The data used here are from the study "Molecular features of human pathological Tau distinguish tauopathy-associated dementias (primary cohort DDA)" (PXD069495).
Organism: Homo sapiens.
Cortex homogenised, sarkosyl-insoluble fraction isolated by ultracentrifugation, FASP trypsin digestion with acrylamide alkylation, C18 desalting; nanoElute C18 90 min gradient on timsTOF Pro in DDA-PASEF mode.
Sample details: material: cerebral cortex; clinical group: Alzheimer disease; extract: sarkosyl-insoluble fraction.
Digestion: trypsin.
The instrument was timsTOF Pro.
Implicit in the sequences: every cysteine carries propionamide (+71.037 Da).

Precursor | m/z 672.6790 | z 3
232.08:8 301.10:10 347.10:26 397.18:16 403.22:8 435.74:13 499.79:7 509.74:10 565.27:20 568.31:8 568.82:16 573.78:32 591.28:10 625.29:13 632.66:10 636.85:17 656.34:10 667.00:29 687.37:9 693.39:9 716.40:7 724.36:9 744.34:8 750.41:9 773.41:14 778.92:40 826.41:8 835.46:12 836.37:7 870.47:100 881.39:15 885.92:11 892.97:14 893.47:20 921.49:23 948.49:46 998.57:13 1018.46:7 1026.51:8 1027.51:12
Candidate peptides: {"CGS[+27.9949]LGNIHHKPGGGQVEVK": 0.90}
Elemental formula: C85H138N28O27S | Calculated mass: 2015.0007 Da | Mass error: +7.2 ppm | Bonds covered: 13 of 18 | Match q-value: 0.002 | Source protein: Microtubule-associated protein tau (MAPT, P10636) | Residues: 639-657 | Observed mass: 2015.015 Da | Order not shown by the fragments: G13-E17, V18-K19
Peaks accounted for:
mz,ion
232.08,b2+
347.10,b3+
403.22,int(HHK)
435.74,y9++
499.79,y10++
509.74,b9++
565.27,b10-NH3++
568.31,y11++
573.78,b10++
636.85,y12++
667.00,prec-NH3+++
693.39,y13++
716.40,y7+
744.34,b7+
750.41,y14++
773.41,y8+
778.92,y15++
835.46,y16++
870.47,y9+
881.39,b8+
885.92,b17++
892.97,y17++
893.47,y17++ isotope
921.49,y18++
998.57,y10+
1018.46,b9+